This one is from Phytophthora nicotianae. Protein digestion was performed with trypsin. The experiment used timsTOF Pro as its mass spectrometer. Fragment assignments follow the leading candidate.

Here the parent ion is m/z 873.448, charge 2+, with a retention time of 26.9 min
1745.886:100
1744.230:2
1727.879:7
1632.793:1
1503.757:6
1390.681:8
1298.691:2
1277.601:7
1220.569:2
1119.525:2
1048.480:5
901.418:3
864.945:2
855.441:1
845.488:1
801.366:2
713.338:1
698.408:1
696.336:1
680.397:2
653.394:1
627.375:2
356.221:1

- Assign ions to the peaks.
  713.338 [y6] | 901.418 [y8 +TS] | 1048.480 [y9 +F] | 1119.525 [y10 +A] | 1220.569 [y11 +T] | 1277.601 [y12 +G] | 1390.681 [y13 +L] | 1503.757 [y14 +I] | 1632.793 [y15 +E] | 356.221 [b3 +IEI] | 627.375 [b6 +LGT] | 698.408 [b7 +A] | 845.488 [b8 +F] | 1298.691 [b12] | 680.397 [b7-18] | 864.945 [parent-17(2+)] | 1745.886 [parent]

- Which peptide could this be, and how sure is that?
  IEILGTAFTSQHSDAR
How sure: 99%